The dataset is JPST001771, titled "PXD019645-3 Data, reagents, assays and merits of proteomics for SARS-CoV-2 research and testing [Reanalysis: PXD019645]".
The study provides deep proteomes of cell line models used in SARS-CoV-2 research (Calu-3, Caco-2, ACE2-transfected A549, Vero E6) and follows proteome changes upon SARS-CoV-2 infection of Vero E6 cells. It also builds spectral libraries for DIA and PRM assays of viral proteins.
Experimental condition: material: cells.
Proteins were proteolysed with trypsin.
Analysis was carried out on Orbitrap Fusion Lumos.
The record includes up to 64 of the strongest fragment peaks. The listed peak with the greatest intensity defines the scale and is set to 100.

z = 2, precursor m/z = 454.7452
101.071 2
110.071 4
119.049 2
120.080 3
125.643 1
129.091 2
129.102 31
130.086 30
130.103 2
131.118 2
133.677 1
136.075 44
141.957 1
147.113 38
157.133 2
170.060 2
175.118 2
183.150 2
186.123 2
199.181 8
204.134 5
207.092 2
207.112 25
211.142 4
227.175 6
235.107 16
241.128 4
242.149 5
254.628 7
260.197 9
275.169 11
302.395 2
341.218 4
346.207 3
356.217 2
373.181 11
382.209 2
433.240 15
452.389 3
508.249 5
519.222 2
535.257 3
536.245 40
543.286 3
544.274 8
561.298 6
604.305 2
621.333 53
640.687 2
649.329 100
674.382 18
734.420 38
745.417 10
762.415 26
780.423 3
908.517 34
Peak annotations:
147.113 → y1 +K
204.134 → y2 +G
275.169 → y3 +A
346.207 → y4 +A
433.240 → y5 +S
561.298 → y6 +Q
674.382 → y7 +L
745.417 → y8 +A
235.107 → b2 +YA
129.102 → y1-H2O
130.086 → y1-NH3
186.123 → y2-H2O
543.286 → y6-H2O
544.274 → y6-NH3
207.112 → a2
101.071 → imm(Q)
136.075 → imm(Y)
130.103 → y1-H2O M+1
Proposed peptide: YALQSAAGK
Probability: 99%
Formula: C40H65N11O13; Monoisotopic mass: 907.4763 Da; Neutral mass: 907.476 Da